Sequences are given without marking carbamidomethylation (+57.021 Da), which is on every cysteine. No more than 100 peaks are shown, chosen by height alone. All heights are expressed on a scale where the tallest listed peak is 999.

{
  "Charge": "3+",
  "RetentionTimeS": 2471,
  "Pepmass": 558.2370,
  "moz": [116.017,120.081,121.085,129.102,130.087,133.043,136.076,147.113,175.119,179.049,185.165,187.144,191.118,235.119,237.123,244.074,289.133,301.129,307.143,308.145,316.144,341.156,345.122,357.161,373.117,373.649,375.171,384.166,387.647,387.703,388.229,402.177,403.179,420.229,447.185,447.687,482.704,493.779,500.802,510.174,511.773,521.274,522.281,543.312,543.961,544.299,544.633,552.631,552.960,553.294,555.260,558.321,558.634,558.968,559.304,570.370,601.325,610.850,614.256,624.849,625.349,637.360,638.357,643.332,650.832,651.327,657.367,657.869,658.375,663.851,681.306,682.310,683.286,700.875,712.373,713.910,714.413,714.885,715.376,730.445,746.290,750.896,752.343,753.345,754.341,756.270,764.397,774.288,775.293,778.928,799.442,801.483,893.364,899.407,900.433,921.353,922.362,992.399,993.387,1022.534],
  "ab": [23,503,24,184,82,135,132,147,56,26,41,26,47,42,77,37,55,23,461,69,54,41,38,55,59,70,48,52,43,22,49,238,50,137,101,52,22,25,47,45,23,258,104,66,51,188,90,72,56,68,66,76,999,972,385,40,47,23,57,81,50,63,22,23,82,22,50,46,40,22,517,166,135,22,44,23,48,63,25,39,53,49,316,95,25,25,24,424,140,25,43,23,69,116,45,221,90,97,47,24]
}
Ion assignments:
147.113,y1 +K
307.143,y2 +C
420.229,y3 +I
521.274,y4 +T
681.306,y5 +C
341.156,y5^2
752.343,y6 +A
899.407,y7 +F
402.177,b3 +TYH
614.256,b5 +PN[Deamidated]
774.288,b6 +C
387.647,b6^2
921.353,b7 +F
992.399,b8 +A
129.102,y1-18
130.087,y1-17
289.133,y2-18
384.166,b3-18
756.270,b6-18
237.123,a2
746.290,a6
893.364,a7
235.119,int HP
301.129,int YH
357.161,int CTI-18
373.117,int PN[Deamidated]C
375.171,int CTI
510.174,int HPN[Deamidated]C
120.081,imm. F
133.043,imm. C(cam)
136.076,imm. Y
121.085,imm. F 13C
308.145,y2 13C
403.179,b3 13C
522.281,y4 13C
682.310,y5 13C
753.345,y6 13C
775.293,b6 13C
922.362,b7 13C
Proposed sequence: TYHPN[Deamidated]CFACTICK - very strong
PTMs: deamidation on N5
Formula: C71H105N19O22S3
Precursor mass error: +2.9 ppm
Matched intensity: 51%
Cleavages seen: 9 of 12
Source protein: Actin-binding LIM protein 1 (ABLIM1, O14639)
Protein positions: 176-188
Organism: Homo sapiens

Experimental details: This one is from Homo sapiens. Experimental condition: strain: U2OS; treatment: untreated; time: 0 h; extract: His10-SUMO-2 conjugate purification (denaturing). For digestion, trypsin was used. The method of fragmentation was HCD.